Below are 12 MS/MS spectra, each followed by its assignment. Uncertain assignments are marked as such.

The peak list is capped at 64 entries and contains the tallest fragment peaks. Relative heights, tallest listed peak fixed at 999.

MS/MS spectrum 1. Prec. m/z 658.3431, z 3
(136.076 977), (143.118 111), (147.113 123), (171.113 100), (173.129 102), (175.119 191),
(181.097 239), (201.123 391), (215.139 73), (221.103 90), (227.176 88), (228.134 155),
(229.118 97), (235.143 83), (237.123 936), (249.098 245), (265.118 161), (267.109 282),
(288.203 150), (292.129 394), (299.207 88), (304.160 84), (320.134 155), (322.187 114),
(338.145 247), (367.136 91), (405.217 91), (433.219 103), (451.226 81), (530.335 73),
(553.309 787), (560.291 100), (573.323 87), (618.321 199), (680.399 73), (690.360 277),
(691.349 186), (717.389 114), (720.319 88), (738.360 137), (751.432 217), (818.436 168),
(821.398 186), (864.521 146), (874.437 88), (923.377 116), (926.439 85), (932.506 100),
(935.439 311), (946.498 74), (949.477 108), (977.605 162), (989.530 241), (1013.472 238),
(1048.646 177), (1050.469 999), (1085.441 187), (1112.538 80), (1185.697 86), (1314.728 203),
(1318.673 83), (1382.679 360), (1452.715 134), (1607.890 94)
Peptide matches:
- YQILAPTAVSGQFM[Oxidation]DGKK via the M+3 peak [90%]
Explained peaks:
  136.076 immonium Y
  147.113 y1
  292.129 b2
  405.217 b3
  691.349 y13²⁺
  926.439 y8
  949.477 y9-CH4SO
  1013.472 y9
  1112.538 y10
  1452.715 y14

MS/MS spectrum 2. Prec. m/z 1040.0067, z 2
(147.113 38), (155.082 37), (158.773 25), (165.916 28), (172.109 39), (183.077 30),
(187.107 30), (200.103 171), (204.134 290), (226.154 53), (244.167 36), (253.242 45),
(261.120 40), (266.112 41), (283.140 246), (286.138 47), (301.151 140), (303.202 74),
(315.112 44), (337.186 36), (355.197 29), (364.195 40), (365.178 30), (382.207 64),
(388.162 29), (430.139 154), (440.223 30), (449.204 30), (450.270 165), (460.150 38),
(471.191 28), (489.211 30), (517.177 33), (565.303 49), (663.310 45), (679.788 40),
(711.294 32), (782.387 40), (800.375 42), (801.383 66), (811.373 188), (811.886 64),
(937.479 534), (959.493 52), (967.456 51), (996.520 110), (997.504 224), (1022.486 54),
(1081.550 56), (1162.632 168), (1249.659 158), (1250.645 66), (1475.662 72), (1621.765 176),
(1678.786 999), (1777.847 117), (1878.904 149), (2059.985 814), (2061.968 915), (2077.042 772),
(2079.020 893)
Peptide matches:
- QATVGPC[Carbamidomethyl]DSPKPGAFDFVGK via the M+1 peak [99%]
Explained peaks:
  147.113 y1
  155.082 int. GP
  172.109 a2
  183.077 b2-NH3
  187.107 y2-NH3
  200.103 b2
  204.134 y2
  226.154 int. PK
  283.140 b3-H2O
  301.151 b3
  303.202 y3
  315.112 int. GPC[Carbamidomethyl]
  355.197 int. TVGP
  382.207 b4-H2O
  430.139 int. GPC[Carbamidomethyl]D
  450.270 y4
  460.150 int. PC[Carbamidomethyl]DS
  565.303 y5
  937.479 y9
  1162.632 y11
  1249.659 y12
  1621.765 y15
  1678.786 y16
  1777.847 y17
  1878.904 y18

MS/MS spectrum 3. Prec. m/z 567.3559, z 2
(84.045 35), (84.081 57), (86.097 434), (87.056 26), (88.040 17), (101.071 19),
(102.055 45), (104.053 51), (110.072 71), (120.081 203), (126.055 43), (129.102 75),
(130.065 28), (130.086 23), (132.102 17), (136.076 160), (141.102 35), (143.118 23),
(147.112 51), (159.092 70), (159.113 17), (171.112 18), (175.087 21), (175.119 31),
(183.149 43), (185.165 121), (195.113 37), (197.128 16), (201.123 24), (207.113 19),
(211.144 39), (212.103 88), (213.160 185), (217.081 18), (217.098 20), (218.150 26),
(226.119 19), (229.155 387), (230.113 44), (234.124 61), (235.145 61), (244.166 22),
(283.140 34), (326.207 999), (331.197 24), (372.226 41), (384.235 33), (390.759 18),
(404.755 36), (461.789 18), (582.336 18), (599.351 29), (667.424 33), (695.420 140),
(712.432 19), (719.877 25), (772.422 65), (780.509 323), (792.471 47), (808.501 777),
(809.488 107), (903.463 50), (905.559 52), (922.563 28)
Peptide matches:
- INRPTLLPPL [99%]
Explained peaks:
  86.097 immonium L/I
  87.056 immonium N
  132.102 y1
  195.113 int. PP
  211.144 y2-H2O
  229.155 y2
  326.207 y3
  384.235 b3
  404.755 b7²⁺
  582.336 b5
  667.424 a6
  695.420 b6
  780.509 a7
  808.501 b7
  905.559 b8

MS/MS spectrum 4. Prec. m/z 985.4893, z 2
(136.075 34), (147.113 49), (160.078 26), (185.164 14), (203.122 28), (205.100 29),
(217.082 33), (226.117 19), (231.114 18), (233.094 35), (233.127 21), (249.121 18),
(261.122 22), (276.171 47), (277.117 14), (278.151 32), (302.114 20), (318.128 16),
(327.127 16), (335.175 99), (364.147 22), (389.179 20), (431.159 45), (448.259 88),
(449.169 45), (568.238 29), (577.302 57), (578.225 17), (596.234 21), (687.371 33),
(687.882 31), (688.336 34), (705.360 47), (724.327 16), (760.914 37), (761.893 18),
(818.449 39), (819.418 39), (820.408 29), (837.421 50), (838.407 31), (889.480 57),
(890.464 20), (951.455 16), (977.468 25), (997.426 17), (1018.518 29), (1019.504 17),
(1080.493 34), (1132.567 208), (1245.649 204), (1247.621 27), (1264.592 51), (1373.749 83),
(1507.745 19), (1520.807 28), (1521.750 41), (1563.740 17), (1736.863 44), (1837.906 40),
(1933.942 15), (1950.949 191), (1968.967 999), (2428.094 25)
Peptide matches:
- MTSEFKLNEALQELGMK via the M+1 peak [99%]
Explained peaks:
  147.113 y1
  205.100 a2
  217.082 int. SE
  233.094 b2
  249.121 int. EF-CO
  261.122 y2-NH3
  276.171 int. FK
  277.117 int. EF
  278.151 y2
  302.114 b3-H2O
  318.128 int. TSE
  335.175 y3
  431.159 b4-H2O
  448.259 y4
  449.169 b4
  577.302 y5
  578.225 b5-H2O
  596.234 b5
  687.371 y12²⁺
  688.336 y6-NH3
  705.360 y6
  724.327 b6
  760.914 y13²⁺
  818.449 y7
  819.418 b7-H2O
  837.421 b7
  889.480 y8
  951.455 b8
  1018.518 y9
  1080.493 b9
  1132.567 y10
  1245.649 y11
  1247.621 b11-NH3
  1373.749 y12
  1520.807 y13
  1521.750 b13
  1736.863 y15
  1837.906 y16
  1968.967 prec

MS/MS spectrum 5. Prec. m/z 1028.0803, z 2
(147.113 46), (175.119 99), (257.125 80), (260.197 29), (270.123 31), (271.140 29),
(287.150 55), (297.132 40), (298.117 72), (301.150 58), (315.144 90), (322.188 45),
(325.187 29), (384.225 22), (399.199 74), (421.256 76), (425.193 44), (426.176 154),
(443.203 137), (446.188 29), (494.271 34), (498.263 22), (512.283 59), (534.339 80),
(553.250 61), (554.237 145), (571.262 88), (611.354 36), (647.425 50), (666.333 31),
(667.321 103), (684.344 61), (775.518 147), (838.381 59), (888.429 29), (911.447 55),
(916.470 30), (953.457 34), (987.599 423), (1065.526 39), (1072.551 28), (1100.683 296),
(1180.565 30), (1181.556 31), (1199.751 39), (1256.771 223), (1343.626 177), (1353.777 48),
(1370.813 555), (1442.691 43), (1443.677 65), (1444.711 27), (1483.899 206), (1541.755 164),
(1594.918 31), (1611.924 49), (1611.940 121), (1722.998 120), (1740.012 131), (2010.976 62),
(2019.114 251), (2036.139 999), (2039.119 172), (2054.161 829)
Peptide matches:
- QWQQINGVLPDKIIVFR via the M+1 peak [99%]
Explained peaks:
  175.119 y1
  257.125 int. QQ
  271.140 int. NGV
  287.150 a2
  297.132 b2-H2O
  298.117 b2-NH3
  315.144 b2
  322.188 y2
  384.225 int. INGV
  421.256 y3
  425.193 b3-H2O
  426.176 b3-NH3
  443.203 b3
  534.339 y4
  553.250 b4-H2O
  554.237 b4-NH3
  571.262 b4
  647.425 y5
  666.333 b5-H2O
  667.321 b5-NH3
  684.344 b5
  775.518 y6
  838.381 b7-NH3
  987.599 y8
  1100.683 y9
  1199.751 y10
  1256.771 y11
  1353.777 y12-NH3
  1370.813 y12
  1483.899 y13
  1594.918 y14-NH3
  1722.998 y15-NH3
  1740.012 y15
  2054.161 prec

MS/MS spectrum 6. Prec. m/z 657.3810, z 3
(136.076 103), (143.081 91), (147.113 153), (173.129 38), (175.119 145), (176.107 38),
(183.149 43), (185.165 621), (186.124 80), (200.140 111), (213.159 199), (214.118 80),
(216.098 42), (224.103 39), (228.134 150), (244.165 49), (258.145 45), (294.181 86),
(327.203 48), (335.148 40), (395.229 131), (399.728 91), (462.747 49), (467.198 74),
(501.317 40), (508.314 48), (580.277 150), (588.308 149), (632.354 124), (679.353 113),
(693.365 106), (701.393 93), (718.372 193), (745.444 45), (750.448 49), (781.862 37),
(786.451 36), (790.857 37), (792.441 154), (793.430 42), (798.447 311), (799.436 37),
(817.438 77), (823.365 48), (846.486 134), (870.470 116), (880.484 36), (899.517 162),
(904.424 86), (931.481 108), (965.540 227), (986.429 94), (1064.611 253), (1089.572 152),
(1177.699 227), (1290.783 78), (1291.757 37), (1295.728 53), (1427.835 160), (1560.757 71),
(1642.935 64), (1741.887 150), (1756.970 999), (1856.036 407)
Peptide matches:
- IVNSQHLIVTNNKLTFK via the M+1 peak [99%]
Explained peaks:
  147.113 y1
  185.165 a2
  186.124 int. VN-CO
  213.159 b2
  214.118 int. VN
  216.098 int. SQ
  294.181 y2
  327.203 b3
  395.229 y3
  467.198 int. NSQH
  508.314 y4
  679.353 b6
  750.448 y6
  792.441 b7
  846.486 y7-H2O
  870.470 y15-NH3²⁺
  965.540 y8
  1064.611 y9
  1177.699 y10
  1290.783 y11
  1427.835 y12
  1642.935 y14
  1756.970 y15
  1856.036 y16

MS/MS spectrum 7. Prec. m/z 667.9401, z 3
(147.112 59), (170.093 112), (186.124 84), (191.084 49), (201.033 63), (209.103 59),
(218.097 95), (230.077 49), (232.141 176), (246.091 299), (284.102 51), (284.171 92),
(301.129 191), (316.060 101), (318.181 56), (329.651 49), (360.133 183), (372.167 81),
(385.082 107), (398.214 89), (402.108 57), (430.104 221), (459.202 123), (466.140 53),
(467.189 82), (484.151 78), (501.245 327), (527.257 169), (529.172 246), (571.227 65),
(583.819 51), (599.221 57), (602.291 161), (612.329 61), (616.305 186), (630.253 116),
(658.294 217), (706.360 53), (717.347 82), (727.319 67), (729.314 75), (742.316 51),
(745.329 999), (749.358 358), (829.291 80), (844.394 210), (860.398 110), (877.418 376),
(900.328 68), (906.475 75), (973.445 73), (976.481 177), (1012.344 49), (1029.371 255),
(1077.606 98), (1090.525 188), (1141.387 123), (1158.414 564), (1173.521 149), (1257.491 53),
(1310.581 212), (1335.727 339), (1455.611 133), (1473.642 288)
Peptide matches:
- C[Pyro-carbamidomethyl]GDNVYHAEEVSMENHK [75%]
Explained peaks:
  147.112 y1
  201.033 b2
  209.103 int. HA
  230.077 int. DN
  284.171 y2
  301.129 int. YH
  316.060 b3
  329.651 y5²⁺
  372.167 int. YHA
  398.214 y3
  402.108 a4
  430.104 b4
  467.189 int. HAEE
  527.257 y4
  529.172 b5
  658.294 y5
  727.319 y6-H2O
  745.329 y6
  829.291 b7
  844.394 y7
  900.328 b8
  973.445 y8
  1012.344 b9-NH3
  1029.371 b9
  1141.387 b10-NH3
  1158.414 b10
  1173.521 y10
  1257.491 b11
  1310.581 y11
  1473.642 y12

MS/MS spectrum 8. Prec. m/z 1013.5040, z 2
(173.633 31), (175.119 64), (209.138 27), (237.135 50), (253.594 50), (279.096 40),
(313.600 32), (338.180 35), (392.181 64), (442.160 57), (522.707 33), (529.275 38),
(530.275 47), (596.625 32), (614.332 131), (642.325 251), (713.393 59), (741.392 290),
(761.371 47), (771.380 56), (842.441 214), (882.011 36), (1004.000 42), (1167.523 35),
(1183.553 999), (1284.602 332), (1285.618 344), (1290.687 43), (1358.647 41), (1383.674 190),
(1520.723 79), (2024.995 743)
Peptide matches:
- YDLLHVTPPMSPPEC[Carbamidomethyl]LR via the M+1 peak [99%]
Explained peaks:
  175.119 y1
  209.138 int. HV-CO
  237.135 int. HV
  279.096 b2
  338.180 int. HVT
  392.181 b3
  614.332 a5
  642.325 b5
  713.393 a6
  741.392 b6
  771.380 y6
  842.441 b7
  1004.000 prec-H2O²⁺
  1183.553 y10
  1284.602 y11
  1383.674 y12
  1520.723 y13
  2024.995 prec

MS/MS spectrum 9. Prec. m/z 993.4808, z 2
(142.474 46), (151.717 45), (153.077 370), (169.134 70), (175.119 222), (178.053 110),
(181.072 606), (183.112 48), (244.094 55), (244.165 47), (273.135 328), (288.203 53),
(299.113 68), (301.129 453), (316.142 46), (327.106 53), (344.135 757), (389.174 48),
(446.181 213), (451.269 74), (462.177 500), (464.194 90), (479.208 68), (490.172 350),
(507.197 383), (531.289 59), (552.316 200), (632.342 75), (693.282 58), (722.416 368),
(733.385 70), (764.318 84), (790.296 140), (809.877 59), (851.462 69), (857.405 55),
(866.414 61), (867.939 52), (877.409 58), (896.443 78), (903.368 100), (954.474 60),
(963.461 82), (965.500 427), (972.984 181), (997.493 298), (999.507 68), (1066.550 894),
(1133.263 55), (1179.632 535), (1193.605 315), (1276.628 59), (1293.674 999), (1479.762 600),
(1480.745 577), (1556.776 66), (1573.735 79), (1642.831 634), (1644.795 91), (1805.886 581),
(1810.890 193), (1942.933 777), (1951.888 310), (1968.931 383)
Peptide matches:
- [Carbamyl]-HYYWNLTNEGITYLR [90%]
Explained peaks:
  153.077 a1
  175.119 y1
  181.072 b1
  244.094 int. NE
  273.135 int. WN-CO
  288.203 y2
  301.129 int. WN
  316.142 a2
  344.135 b2
  451.269 y3
  464.194 int. YWN
  479.208 a3
  507.197 b3
  552.316 y4
  693.282 b4
  722.416 y6
  790.296 b5-NH3
  851.462 y7
  903.368 b6-NH3
  965.500 y8
  1066.550 y9
  1179.632 y10
  1276.628 y11-NH3
  1293.674 y11
  1479.762 y12
  1642.831 y13
  1805.886 y14

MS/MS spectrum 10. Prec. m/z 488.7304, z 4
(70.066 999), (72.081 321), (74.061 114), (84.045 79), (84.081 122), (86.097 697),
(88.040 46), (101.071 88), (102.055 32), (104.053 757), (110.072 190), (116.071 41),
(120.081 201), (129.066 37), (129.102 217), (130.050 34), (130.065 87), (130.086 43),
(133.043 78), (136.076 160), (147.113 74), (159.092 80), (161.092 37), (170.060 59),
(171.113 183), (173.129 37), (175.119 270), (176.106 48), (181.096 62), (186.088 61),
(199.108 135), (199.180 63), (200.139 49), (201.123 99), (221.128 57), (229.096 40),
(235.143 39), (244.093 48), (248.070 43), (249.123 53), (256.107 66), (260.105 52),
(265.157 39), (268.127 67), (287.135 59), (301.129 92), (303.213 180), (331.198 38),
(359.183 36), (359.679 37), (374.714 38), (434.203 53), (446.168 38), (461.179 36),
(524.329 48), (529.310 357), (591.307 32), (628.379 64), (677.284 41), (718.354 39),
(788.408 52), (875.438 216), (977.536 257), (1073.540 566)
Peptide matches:
- FTGQAGN[Deamidated]AMPTSC[Carbamidomethyl]VPEKR [85%]
Explained peaks:
  70.066 immonium P
  72.081 immonium V
  74.061 immonium T
  84.045 immonium E-H2O
  84.081 immonium K-NH3
  101.071 immonium Q
  102.055 immonium E
  104.053 immonium M
  120.081 immonium F
  129.066 int. AG
  133.043 immonium C(cam)
  171.113 int. PT-CO
  175.119 y1
  181.096 int. PT-H2O
  186.088 int. GQ
  199.108 int. PT
  221.128 a2
  244.093 int. AGN[Deamidated]
  248.070 int. SC[Carbamidomethyl]
  249.123 b2
  260.105 int. C[Carbamidomethyl]V
  265.157 y4²⁺
  287.135 int. TGQ
  303.213 y2
  434.203 b4
  446.168 int. PTSC[Carbamidomethyl]
  529.310 y4
  628.379 y5
  677.284 b7
  788.408 y6
  875.438 y7
  1073.540 y9

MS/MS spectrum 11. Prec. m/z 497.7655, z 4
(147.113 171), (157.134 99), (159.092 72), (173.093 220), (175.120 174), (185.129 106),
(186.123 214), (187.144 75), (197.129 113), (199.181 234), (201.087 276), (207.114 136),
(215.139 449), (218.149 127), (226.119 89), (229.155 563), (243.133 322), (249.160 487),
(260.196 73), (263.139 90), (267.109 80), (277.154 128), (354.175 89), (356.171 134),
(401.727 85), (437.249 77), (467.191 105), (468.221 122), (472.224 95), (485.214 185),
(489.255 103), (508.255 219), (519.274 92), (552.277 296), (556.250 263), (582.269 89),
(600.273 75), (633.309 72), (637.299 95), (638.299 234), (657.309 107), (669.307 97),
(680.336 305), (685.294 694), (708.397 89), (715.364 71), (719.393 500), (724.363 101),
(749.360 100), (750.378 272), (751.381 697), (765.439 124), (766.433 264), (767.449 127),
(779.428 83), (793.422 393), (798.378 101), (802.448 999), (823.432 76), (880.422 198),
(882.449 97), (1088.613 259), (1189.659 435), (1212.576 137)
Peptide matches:
- AFHEAEITTGKPTC[Carbamidomethyl]LLAK via the M+1 peak [99%]
Explained peaks:
  147.113 y1
  218.149 y2
  356.171 b3
  401.727 y7²⁺
  467.191 int. HEAE
  472.224 int. PTC[Carbamidomethyl]L
  485.214 b4
  556.250 b5
  633.309 b12-NH3²⁺
  685.294 b6
  798.378 b7
  802.448 y7
  1088.613 y10
  1189.659 y11

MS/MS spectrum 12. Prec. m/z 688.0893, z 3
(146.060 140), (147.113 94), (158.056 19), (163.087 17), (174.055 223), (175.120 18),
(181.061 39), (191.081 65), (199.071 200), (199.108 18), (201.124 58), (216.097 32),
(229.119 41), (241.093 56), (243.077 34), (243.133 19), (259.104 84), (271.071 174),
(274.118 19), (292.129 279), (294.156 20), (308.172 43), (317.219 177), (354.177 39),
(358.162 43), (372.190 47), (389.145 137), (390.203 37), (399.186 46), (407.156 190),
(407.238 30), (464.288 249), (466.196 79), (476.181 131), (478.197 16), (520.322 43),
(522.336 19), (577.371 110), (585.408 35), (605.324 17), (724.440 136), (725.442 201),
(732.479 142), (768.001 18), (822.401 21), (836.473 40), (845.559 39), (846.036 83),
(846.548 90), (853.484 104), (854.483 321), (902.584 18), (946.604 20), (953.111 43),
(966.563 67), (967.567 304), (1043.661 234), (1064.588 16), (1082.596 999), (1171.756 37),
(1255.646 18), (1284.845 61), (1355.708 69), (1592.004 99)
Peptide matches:
- [Carbamyl]-NTIVGHILKPTIFALLLR [90%]
Explained peaks:
  158.056 b1
  175.120 y1
  241.093 b2-H2O
  259.104 b2
  354.177 b3-H2O
  372.190 b3
  522.336 y9²⁺
  577.371 y10-H2O²⁺
  585.408 y5
  732.479 y6
  768.001 y13²⁺
  845.559 y7
  846.036 y15²⁺
  902.584 y16²⁺
  946.604 y8
  953.111 y17²⁺
  1043.661 y9
  1171.756 y10
  1284.845 y11
  1592.004 y14

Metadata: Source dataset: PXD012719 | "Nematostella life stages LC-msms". This sample is of Nematostella vectensis origin. Digestion of the proteins employed trypsin. The mass spectrometer was Q Exactive. Note that fragments of known charge are reported as if singly charged.